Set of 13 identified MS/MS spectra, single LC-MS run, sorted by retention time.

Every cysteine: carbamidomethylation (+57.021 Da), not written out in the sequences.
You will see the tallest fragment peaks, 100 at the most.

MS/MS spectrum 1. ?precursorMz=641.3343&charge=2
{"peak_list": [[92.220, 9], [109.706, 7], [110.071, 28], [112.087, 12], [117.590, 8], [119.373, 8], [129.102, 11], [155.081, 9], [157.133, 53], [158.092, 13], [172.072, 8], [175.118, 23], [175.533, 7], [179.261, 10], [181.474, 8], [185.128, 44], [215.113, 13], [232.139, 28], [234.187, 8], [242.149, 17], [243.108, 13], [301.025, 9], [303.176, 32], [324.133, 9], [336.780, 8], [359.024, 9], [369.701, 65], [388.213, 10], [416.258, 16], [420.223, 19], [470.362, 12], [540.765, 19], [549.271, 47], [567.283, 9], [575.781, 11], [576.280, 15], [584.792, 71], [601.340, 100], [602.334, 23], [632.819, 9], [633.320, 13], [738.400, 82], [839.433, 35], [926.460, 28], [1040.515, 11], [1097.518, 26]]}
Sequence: IAGNSTHGQLAGR [0.99]
Ion assignments:
  175.118 y1
  232.139 y2
  303.176 y3
  416.258 y4
  601.340 y6
  738.400 y7
  369.701 y7^2
  839.433 y8
  420.223 y8^2
  1040.515 y10
  549.271 y11^2
  584.792 y12^2
  185.128 b2
  242.149 b3
  158.092 y1-NH3
  215.113 y2-NH3
  540.765 y11-NH3^2
  575.781 y12-H2O^2
  576.280 y12-NH3^2
  157.133 a2
  632.819 p-NH3^2
  172.072 internal GN
  243.108 internal AGN
  110.071 imm. H
  112.087 imm. R-NH3
  633.320 p-NH3^2+i

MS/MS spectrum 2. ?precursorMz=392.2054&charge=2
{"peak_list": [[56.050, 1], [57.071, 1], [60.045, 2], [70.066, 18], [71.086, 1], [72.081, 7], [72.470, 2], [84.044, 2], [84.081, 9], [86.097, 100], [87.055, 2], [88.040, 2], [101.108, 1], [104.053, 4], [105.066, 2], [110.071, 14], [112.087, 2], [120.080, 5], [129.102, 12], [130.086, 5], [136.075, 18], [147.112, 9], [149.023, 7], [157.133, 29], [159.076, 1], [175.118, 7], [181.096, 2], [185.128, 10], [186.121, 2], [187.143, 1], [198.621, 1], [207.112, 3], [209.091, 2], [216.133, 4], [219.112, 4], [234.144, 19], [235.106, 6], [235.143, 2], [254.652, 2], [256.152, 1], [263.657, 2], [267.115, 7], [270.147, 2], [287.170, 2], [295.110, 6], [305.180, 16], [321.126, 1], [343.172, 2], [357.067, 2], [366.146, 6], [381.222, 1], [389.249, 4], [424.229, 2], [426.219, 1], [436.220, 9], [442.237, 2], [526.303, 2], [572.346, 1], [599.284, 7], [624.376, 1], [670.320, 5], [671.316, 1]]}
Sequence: LAYMASK [0.99]
Ion assignments:
  147.112 y1
  234.144 y2
  305.180 y3
  436.220 y4
  599.284 y5
  670.320 y6
  185.128 b2
  129.102 y1-H2O
  130.086 y1-NH3
  216.133 y2-H2O
  287.170 y3-H2O
  157.133 a2
  159.076 internal AS
  207.112 internal AY-CO
  235.106 internal AY
  267.115 internal YM-CO
  295.110 internal YM
  366.146 internal AYM
  60.045 imm. S
  84.081 imm. K-NH3
  86.097 imm. L/I
  101.108 imm. K
  104.053 imm. M
  136.075 imm. Y

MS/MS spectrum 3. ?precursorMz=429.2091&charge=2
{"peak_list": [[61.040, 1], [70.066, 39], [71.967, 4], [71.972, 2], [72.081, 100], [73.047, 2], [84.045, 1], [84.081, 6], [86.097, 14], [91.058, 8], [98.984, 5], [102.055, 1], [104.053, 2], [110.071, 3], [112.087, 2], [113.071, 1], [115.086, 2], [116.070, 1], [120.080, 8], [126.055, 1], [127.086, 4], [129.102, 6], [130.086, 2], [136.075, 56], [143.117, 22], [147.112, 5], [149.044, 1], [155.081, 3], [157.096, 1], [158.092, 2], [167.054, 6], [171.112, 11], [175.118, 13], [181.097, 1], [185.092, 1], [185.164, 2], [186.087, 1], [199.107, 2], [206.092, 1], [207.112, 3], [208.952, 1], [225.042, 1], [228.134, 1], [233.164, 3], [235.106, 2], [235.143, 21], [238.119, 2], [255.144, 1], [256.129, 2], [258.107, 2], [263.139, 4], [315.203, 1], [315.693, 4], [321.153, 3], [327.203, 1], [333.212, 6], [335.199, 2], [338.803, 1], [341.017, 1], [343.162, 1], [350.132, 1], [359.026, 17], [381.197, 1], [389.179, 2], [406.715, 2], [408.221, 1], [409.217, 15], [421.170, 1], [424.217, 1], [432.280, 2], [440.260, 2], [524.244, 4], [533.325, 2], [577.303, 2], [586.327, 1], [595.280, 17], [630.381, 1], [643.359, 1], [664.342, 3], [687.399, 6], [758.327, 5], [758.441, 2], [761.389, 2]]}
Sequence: VYADAYR [0.90]
Ion assignments:
  175.118 y1
  409.217 y3
  524.244 y4
  595.280 y5
  263.139 b2
  158.092 y1-NH3
  321.153 y2-NH3
  235.143 a2
  207.112 internal YA-CO
  235.106 internal YA
  258.107 internal ADA
  350.132 internal YAD
  421.170 internal YADA
  72.081 imm. V
  112.087 imm. R-NH3
  136.075 imm. Y
Probably mixed in: VAGPTVSVK/2 at m/z 429.26, with y1 147.112, b2 171.112, b3 228.134, y3 333.212, y4 432.280, y5 533.325, y6 630.381, y7 687.399, y8 758.441

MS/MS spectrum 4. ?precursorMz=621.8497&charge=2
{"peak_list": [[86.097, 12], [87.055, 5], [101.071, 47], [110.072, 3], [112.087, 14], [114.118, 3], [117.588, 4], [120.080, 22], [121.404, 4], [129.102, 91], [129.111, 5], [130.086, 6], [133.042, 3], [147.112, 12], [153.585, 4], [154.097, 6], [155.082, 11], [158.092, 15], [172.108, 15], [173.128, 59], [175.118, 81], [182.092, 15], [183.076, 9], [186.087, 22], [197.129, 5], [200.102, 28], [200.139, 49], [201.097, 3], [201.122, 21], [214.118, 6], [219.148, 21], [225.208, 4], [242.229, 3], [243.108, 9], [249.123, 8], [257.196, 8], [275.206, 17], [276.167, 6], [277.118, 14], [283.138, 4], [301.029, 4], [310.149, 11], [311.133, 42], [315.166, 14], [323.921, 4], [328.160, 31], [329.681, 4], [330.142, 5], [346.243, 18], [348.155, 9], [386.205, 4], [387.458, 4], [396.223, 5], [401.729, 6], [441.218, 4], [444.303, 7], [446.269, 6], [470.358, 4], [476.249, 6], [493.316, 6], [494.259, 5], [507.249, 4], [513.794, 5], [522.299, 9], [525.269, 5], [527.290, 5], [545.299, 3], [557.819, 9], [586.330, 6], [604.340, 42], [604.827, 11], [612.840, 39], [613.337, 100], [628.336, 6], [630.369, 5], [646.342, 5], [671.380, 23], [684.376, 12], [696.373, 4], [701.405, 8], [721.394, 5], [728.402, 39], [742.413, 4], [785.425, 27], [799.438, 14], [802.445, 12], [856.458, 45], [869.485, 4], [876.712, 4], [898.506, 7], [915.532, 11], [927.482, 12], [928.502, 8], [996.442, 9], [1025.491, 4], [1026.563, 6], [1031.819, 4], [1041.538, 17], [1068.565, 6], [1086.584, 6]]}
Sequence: QAQITAGELRR [0.99]
Ion assignments:
  175.118 y1
  444.303 y3
  630.369 y5
  701.405 y6
  802.445 y7
  401.729 y7^2
  915.532 y8
  522.299 y9^2
  557.819 y10^2
  200.102 b2
  328.160 b3
  613.337 b6
  1068.565 b10
  158.092 y1-NH3
  684.376 y6-NH3
  785.425 y7-NH3
  898.506 y8-NH3
  1026.563 y9-NH3
  182.092 b2-H2O
  183.076 b2-NH3
  310.149 b3-H2O
  311.133 b3-NH3
  525.269 b5-NH3
  101.071 a1
  172.108 a2
  612.840 p-H2O^2
  86.097 imm. L/I
  112.087 imm. R-NH3
  129.111 imm. R
Probably mixed in: TVNAGAGPGAAVTR/2 at m/z 621.33, with b2 201.122, y2 276.167, b3 315.166, y4 446.269, y7 671.380, y8 728.402, y9 799.438, y10 856.458, y12 1041.538

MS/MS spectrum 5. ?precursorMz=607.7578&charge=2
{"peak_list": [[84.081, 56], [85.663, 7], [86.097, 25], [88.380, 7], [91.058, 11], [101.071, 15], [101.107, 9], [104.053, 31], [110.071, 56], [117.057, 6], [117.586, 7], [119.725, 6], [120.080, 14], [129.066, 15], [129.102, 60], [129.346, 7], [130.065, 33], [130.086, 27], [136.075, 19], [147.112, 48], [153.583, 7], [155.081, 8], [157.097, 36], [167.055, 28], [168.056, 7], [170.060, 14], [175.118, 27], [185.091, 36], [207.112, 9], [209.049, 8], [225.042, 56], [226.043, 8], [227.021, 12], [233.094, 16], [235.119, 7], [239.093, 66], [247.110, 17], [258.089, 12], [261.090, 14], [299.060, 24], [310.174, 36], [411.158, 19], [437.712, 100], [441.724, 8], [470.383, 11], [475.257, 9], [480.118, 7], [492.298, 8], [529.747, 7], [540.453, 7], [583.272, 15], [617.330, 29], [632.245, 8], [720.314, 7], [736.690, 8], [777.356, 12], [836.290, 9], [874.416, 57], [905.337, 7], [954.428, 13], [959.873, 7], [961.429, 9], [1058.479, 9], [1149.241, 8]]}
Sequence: MESFHSADYK [0.90]
Ion assignments:
  147.112 y1
  310.174 y2
  583.272 y5
  954.428 y8
  261.090 b2
  632.245 b5
  905.337 b8
  129.102 y1-H2O
  130.086 y1-NH3
  233.094 a2
  411.158 internal HSAD
  84.081 imm. K-NH3
  101.107 imm. K
  104.053 imm. M
  110.071 imm. H
  120.080 imm. F
  136.075 imm. Y

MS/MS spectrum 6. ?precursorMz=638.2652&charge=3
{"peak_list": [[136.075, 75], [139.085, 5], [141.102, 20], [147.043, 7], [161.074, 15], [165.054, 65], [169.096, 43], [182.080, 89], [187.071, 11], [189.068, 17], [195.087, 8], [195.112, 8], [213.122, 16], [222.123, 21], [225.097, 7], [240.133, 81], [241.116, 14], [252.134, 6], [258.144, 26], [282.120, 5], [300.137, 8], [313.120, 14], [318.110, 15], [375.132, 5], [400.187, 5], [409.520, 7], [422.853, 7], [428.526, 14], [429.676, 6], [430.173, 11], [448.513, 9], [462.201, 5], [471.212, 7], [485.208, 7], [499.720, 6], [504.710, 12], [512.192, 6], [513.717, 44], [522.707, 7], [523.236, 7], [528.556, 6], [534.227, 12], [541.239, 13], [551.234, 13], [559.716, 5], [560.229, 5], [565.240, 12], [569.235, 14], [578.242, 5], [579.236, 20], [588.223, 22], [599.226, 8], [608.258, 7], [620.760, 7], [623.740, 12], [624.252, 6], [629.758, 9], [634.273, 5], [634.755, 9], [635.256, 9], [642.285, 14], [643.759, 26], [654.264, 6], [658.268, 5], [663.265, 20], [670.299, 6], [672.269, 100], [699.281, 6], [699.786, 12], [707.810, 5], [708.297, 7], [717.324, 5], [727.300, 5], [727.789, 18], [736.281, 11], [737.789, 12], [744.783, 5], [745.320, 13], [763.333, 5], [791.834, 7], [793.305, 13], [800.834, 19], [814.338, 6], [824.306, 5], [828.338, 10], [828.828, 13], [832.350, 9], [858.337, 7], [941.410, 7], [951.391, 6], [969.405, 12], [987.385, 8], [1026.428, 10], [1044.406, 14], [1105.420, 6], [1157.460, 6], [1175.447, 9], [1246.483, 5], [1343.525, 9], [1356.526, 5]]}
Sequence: KEPAMGGHGHSHGMEGMY [0.90]
Ion assignments:
  182.080 y1
  313.120 y2
  824.306 y7
  1105.420 y10
  1356.526 y13
  828.338 y16^2
  258.144 b2
  642.285 b13^2
  707.810 b14^2
  800.834 b16^2
  240.133 b2-H2O
  241.116 b2-NH3
  169.096 b3-H2O^2
  763.333 b15-H2O^2
  791.834 b16-H2O^2
  282.120 internal GHS
  300.137 internal PAM
  318.110 internal GME
  375.132 internal GMEG
  551.234 internal PAMGGH
  136.075 imm. Y

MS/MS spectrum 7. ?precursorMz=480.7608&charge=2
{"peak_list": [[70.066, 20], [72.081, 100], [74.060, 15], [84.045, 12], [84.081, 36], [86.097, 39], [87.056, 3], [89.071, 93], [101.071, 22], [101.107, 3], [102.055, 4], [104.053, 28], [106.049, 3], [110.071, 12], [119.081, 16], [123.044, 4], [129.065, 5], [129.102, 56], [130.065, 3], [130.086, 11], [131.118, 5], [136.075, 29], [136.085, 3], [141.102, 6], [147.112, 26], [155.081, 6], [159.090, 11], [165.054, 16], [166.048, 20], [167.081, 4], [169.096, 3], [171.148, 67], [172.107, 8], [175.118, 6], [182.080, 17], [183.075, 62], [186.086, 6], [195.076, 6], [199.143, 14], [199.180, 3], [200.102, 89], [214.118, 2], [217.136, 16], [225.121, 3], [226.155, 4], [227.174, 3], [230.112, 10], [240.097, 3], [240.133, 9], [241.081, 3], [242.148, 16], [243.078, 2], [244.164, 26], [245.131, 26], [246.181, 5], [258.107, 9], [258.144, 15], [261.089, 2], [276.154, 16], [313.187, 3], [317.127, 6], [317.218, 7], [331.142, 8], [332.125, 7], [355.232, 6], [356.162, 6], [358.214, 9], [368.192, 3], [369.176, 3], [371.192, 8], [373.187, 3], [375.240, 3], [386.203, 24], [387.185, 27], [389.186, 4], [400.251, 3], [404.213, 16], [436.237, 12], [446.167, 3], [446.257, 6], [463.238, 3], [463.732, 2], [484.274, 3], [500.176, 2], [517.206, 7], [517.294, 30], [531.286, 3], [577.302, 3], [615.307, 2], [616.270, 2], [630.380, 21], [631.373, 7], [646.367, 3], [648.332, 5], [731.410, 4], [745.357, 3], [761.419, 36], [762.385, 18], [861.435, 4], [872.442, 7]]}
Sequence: VVNAMEAVK [0.99]
Ion assignments:
  147.112 y1
  246.181 y2
  317.218 y3
  446.257 y4
  577.302 y5
  648.332 y6
  762.385 y7
  861.435 y8
  199.143 b2
  313.187 b3
  129.102 y1-H2O
  130.086 y1-NH3
  745.357 y7-NH3
  373.187 y7-NH3^2
  171.148 a2
  317.127 internal NAM
  332.125 internal AME
  446.167 internal NAME
  72.081 imm. V
  84.045 imm. E-H2O
  84.081 imm. K-NH3
  87.056 imm. N
  101.107 imm. K
  102.055 imm. E
  104.053 imm. M
Probably mixed in: AQMLLQEK/2 at m/z 480.76, with b2 200.102, y2 276.154, b3 331.142, y3 404.213, y4 517.294, y5 630.380, y6 761.419

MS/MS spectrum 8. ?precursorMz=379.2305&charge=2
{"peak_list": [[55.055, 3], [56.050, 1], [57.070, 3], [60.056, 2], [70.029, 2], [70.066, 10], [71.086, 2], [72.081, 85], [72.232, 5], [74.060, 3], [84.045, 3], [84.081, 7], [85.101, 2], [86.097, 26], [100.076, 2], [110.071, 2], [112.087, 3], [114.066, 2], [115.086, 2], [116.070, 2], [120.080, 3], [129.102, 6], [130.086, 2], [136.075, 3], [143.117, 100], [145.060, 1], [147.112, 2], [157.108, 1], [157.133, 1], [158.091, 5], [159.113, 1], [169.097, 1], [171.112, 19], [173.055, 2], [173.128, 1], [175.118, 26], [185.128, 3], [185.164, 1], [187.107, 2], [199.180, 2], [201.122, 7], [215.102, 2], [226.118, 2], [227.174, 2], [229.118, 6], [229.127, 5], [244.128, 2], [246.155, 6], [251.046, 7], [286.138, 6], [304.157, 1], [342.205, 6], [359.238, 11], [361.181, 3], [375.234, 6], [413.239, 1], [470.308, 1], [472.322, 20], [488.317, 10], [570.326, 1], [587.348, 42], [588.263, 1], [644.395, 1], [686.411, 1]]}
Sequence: AVDLLAR [0.99]
Ion assignments:
  175.118 y1
  246.155 y2
  359.238 y3
  472.322 y4
  587.348 y5
  686.411 y6
  171.112 b2
  286.138 b3
  157.108 y1-H2O
  158.091 y1-NH3
  229.127 y2-NH3
  570.326 y5-NH3
  143.117 a2
  157.133 internal LA-CO
  185.128 internal LA
  187.107 internal VD-CO
  199.180 internal LL-CO
  201.122 internal DL-CO
  215.102 internal VD
  227.174 internal LL
  229.118 internal DL
  413.239 internal DLLA
  72.081 imm. V
  86.097 imm. L/I
  112.087 imm. R-NH3

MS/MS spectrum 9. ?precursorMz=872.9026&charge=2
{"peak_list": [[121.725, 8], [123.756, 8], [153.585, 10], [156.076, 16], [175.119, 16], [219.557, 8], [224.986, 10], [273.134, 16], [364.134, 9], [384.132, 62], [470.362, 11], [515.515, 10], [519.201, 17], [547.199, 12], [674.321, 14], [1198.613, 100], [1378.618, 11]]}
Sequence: MDHYPVQLSGGEQQR [0.90]
Ion assignments:
  175.119 y1
  674.321 y6
  1198.613 y11
  384.132 b3
  547.199 b4
  519.201 a4

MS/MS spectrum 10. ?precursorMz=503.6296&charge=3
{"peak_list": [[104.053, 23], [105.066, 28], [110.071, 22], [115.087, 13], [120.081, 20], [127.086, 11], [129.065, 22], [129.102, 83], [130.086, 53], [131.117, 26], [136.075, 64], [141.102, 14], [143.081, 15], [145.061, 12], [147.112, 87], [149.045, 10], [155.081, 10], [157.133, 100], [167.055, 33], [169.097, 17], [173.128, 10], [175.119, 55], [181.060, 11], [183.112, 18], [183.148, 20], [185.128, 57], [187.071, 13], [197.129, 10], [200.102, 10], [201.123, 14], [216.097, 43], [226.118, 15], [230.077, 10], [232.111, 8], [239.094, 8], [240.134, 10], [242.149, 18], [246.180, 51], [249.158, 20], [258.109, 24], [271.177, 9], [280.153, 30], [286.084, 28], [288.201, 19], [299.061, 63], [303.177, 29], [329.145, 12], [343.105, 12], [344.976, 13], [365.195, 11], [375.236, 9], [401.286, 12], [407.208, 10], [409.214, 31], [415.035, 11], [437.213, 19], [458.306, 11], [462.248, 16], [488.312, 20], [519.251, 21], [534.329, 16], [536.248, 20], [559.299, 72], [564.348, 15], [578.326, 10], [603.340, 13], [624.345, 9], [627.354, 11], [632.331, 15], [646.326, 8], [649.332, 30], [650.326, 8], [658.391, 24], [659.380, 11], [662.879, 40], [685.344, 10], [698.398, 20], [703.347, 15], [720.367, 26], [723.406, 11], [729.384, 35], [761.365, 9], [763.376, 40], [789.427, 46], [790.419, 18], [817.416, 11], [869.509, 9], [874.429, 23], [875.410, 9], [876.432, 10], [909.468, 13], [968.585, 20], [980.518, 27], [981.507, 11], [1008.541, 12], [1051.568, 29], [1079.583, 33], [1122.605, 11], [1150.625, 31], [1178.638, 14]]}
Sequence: IAAGEVVERPAAVVK [0.99]
Ion assignments:
  147.112 y1
  246.180 y2
  173.128 y3^2
  869.509 y8
  968.585 y9
  534.329 y10^2
  662.879 y13^2
  698.398 y14^2
  185.128 b2
  129.102 y1-H2O
  130.086 y1-NH3
  157.133 a2
  200.102 internal AAG
  240.134 internal PAA
  242.149 internal AAV
  258.109 internal AGE
  329.145 internal AAGE

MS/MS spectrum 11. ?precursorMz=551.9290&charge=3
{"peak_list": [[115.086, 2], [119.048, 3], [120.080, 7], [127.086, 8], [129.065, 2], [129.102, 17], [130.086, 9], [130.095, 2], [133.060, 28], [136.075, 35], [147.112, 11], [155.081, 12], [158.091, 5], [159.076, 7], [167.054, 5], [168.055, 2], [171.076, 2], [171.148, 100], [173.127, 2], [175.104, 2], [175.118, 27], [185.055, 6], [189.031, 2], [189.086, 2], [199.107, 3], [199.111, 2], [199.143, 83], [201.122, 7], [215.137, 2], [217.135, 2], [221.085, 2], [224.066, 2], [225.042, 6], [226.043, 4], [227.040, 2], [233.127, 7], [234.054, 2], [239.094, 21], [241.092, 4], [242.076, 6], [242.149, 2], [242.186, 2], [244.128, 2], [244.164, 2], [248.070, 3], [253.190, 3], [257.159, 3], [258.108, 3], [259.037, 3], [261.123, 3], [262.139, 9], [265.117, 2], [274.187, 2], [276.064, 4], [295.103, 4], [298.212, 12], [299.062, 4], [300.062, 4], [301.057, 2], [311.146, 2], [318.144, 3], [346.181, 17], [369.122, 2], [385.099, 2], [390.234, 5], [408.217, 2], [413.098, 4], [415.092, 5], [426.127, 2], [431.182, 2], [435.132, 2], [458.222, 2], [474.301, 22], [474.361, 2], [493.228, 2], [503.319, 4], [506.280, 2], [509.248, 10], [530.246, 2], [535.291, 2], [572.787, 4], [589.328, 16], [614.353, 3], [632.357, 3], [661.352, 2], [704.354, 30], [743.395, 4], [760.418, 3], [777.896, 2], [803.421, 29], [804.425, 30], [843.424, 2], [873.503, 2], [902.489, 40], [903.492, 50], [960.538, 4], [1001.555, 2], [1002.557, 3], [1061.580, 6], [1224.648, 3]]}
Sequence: DCGPYTSLQEIKDK [0.90]
Ion assignments:
  147.112 y1
  262.139 y2
  390.234 y3
  503.319 y4
  632.357 y5
  760.418 y6
  873.503 y7
  960.538 y8
  1061.580 y9
  1224.648 y10
  661.352 y11^2
  276.064 b2
  129.102 y1-H2O
  130.086 y1-NH3
  244.128 y2-H2O
  614.353 y5-H2O
  743.395 y6-NH3
  248.070 a2
  136.075 imm. Y
Probably mixed in: VVVVDDSLVR/2 at m/z 550.82, with y1 175.118, b2 199.143, y2 274.187, b3 298.212, y4 474.301, y5 589.328, y6 704.354, y7 803.421, y8 902.489, y9 1001.555

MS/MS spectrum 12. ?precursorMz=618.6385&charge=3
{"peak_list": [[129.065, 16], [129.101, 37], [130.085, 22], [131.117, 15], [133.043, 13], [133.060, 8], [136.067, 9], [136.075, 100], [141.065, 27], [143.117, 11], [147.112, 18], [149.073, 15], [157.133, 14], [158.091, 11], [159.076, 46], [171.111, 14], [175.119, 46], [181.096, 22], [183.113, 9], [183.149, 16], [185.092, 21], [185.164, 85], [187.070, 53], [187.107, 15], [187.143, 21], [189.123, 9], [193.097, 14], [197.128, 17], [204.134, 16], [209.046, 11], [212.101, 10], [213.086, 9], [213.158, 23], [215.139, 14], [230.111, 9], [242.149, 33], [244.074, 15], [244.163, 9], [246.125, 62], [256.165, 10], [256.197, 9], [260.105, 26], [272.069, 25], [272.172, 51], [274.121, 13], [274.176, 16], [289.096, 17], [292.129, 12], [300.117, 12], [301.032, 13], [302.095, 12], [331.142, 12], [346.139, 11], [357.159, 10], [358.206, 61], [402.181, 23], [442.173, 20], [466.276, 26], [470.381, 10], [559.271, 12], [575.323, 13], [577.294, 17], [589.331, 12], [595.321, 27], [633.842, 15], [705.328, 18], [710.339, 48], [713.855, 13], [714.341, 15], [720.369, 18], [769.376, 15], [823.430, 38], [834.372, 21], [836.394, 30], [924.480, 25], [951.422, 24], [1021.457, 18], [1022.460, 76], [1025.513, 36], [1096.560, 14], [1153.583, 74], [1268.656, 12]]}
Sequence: GEIQCIGATTLDEYRK [0.99]
Ion assignments:
  147.112 y1
  466.276 y3
  595.321 y4
  710.339 y5
  823.430 y6
  924.480 y7
  1025.513 y8
  1096.560 y9
  1153.583 y10
  577.294 y10^2
  633.842 y11^2
  713.855 y12^2
  187.070 b2
  129.101 y1-H2O
  130.085 y1-NH3
  705.328 y12-NH3^2
  769.376 y13-NH3^2
  159.076 a2
  212.101 internal GAT-H2O
  230.111 internal GAT
  242.149 internal IGA
  331.142 internal CIG
  402.181 internal IQC
  133.043 imm. C(cam)
  136.075 imm. Y

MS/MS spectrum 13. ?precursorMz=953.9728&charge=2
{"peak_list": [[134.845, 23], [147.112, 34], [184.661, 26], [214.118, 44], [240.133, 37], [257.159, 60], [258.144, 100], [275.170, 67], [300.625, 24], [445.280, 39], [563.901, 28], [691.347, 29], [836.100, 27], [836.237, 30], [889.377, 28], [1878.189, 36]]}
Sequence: VNDDTTKDLTLMDAVQK [0.90]
Ion assignments:
  147.112 y1
  275.170 y2
  445.280 y4
  691.347 y6
  214.118 b2
  889.377 b8
  257.159 y2-H2O
  258.144 y2-NH3

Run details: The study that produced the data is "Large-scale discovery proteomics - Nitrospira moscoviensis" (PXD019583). Species: Nitrospira moscoviensis. The peptides result from digestion with trypsin. Instrument | Q Exactive.